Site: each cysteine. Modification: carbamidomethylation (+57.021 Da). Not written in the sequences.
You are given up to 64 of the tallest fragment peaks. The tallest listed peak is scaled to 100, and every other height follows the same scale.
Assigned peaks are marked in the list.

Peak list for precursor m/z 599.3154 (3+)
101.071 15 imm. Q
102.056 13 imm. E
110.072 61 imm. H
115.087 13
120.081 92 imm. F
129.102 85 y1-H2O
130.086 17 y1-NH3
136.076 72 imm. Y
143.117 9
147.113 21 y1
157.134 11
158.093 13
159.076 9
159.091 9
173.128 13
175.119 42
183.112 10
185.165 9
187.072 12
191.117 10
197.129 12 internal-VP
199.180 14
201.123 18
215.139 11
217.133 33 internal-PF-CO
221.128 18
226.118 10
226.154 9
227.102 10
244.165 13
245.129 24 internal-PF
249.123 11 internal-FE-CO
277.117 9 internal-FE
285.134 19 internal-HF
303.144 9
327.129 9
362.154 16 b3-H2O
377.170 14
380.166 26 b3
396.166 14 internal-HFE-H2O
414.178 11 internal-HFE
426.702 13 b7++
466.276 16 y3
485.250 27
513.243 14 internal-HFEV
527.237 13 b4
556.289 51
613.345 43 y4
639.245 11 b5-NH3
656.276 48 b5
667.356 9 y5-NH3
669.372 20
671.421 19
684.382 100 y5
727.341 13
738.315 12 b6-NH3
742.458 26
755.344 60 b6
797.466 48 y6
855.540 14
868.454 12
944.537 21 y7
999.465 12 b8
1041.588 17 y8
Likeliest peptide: NQHFEVPFIAFYRK (confidence 99%)
Molecular formula: C87H122N22O20
Calculated mass: 1794.9206 Da
Cleavages seen: 10 of 13
Species: Homo sapiens
Measured neutral mass: 1794.924 Da
Order taken from the database: N1-H3, Y12-R13

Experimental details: Source organism: Homo sapiens. Sample conditions: material: fibroblast cells; treatment: interleukin 1-beta; extract: nuclear protein fraction; method: data-dependent LC-MS/MS, Q Exactive, label-free. The sample was digested using trypsin. MS/MS fragmentation: HCD.